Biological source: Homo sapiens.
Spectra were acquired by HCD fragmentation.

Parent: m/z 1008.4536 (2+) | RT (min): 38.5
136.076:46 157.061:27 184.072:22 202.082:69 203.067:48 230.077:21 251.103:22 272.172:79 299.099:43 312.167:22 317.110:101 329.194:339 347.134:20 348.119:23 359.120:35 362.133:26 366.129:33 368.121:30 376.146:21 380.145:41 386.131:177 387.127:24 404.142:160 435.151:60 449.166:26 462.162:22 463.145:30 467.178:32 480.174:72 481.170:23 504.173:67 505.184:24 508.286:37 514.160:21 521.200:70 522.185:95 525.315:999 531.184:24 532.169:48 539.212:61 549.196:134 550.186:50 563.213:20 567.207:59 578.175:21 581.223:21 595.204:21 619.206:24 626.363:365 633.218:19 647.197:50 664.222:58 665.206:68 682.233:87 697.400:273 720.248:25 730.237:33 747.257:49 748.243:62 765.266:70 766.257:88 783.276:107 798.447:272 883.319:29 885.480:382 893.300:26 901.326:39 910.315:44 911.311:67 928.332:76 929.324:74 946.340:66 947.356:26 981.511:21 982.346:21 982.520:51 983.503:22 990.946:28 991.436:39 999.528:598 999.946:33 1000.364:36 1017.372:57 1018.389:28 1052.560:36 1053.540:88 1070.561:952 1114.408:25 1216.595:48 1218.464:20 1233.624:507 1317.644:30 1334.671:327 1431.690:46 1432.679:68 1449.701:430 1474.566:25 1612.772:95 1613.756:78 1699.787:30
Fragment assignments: y5 525.315; y11 1070.561; y10 999.528; y12 1233.624; y14 1449.701; y9 885.480; y6 626.363; y3 329.194; y13 1334.671; y7 697.400; y8 798.447; b4-H2O 386.131; b4 404.142; b5-H2O 549.196; b7 783.276; b3 317.110; y15 1612.772; y11-NH3 1053.540; b7-NH3 766.257; b6 682.233; y2 272.172; b8-H2O 928.332; b8-NH3 929.324; internal DNSY 480.174; b7-H2O 765.266; internal NS 202.082; b6-NH3 665.206; y14-NH3 1432.679; b8 946.340; a5 539.212; b5 567.207; b6-H2O 664.222; b9 1017.372; y12-NH3 1216.595; b2 203.067; y14-H2O 1431.690; Imm-Y 136.076; b3-H2O 299.099; internal YDT 380.145; y5-NH3 508.286; b9-NH3 1000.364; internal SYD 366.129; precursor-NH3^2+ 999.946; internal SYDT 467.178; y13-NH3 1317.644; y16 1699.787; internal YDT-H2O 362.133; b14-NH3 1474.566; internal SYD-H2O 348.119; internal NS-H2O 184.072; internal SY 251.103; y3-NH3 312.167; internal DN 230.077; a4 376.146; y10-H2O 981.511; b11 1218.464
Proposed sequence: SDNSYDTYANSTATPVGPR
Assignment confidence: 99%
PTMs: none | Monoisotopic mass: 2014.8868 Da | Precursor error: +2.9 ppm | Intensity explained: 83% | Backbone bonds with an ion: 15 of 18 | Residues whose order the peaks leave open: S1-D2, P15-V16, P18-R19